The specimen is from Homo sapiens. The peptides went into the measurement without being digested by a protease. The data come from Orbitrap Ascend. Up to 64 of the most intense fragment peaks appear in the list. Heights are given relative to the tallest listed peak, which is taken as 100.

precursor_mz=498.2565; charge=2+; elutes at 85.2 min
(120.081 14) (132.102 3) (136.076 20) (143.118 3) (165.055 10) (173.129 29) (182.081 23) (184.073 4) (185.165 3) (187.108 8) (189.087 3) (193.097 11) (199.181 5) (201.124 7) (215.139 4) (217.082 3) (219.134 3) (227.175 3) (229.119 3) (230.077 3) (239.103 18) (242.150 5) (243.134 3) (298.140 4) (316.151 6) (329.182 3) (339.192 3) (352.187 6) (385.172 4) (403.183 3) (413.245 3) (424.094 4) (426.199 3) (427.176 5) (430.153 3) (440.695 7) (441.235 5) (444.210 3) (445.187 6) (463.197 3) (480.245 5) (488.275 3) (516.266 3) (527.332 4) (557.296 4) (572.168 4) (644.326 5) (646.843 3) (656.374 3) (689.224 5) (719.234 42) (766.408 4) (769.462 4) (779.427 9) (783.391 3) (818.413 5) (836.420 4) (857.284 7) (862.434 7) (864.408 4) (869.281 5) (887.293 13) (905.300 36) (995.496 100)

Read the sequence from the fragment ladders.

The precursor at m/z 498.2565, charge 2+, has a neutral mass of 994.498 Da.

y series, read from the C-terminus, starting from water plus a proton (19.018):
y1 182.081: +163.063 = Y
y2 239.103: +57.022 = G
y3 352.187: +113.084 = L/I
y4 480.245: +128.058 = Q
From: last y ion; to: whole peptide (MH+); difference: 515.26 = unidentified residues

b series, N-terminal end first, starting from the mass of a proton (1.007):
b2 201.124: +200.117 = maybe L/I + S, or T + V; order not shown
b3 316.151: +115.027 = D
b4 403.183: +87.032 = S
b5 516.266: +113.083 = L/I
b6 644.326: +128.060 = Q
Mass difference, last b ion to MH+ minus H2O: 333.17 = unidentified residues

Result: [gap 200.117]DSLQLGY, incomplete where a mass is shown. L is written for L/I.

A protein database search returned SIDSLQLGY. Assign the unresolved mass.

The gap of 200.117 is SI, calculated 200.116.
Its calculated mass is 994.497 Da, and the precursor gives 994.498.

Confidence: very strong, 99%
Fragment ions: 136.076 (imm(Y)); 173.129 (a2); 182.081 (y1); 201.124 (b2); 239.103 (y2); 298.140 (b3-H2O); 316.151 (b3); 329.182 (internal SLQ); 352.187 (y3); 385.172 (b4-H2O); 403.183 (b4); 444.210 (internal DSLQ); 480.245 (y4); 488.275 (a5); 516.266 (b5); 644.326 (b6)